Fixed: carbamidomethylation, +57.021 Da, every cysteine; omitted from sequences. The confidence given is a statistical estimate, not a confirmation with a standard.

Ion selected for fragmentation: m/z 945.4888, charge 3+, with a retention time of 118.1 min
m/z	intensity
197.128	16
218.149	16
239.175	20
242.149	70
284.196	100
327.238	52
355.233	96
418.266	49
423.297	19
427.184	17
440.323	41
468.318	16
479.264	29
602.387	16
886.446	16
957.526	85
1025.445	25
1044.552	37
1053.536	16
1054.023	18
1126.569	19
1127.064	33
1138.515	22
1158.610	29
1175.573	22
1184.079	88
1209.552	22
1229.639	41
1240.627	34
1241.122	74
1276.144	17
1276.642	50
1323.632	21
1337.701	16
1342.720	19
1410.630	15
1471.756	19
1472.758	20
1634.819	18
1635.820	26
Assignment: LGLALN[Deamidated]FSVFHYEIANSPEEAISLAK (likely, 80%)
Ions assigned: {"218.149": "y2+", "242.149": "internal-GLA", "284.196": "b3+", "327.238": "a4+", "355.233": "b4+", "418.266": "y4+", "427.184": "internal-PEEA", "440.323": "a5+", "468.318": "b5+", "479.264": "y9++", "602.387": "y6+", "886.446": "y16++", "957.526": "y9+", "1044.552": "y10+", "1126.569": "y20++", "1127.064": "y20++ 13C", "1158.610": "y11+", "1175.573": "y21-NH3++", "1184.079": "y21++", "1229.639": "y12+", "1240.627": "y22++", "1241.122": "y22++ 13C", "1276.144": "y23++", "1276.642": "y23++ 13C", "1342.720": "y13+", "1471.756": "y14+", "1472.758": "y14+ 13C", "1634.819": "y15+", "1635.820": "y15+ 13C"}

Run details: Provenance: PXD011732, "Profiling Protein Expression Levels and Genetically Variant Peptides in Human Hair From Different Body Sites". The specimen is from Homo sapiens. Enzyme used for proteolysis: trypsin. Fragmentation by HCD; spectra measured on Q Exactive.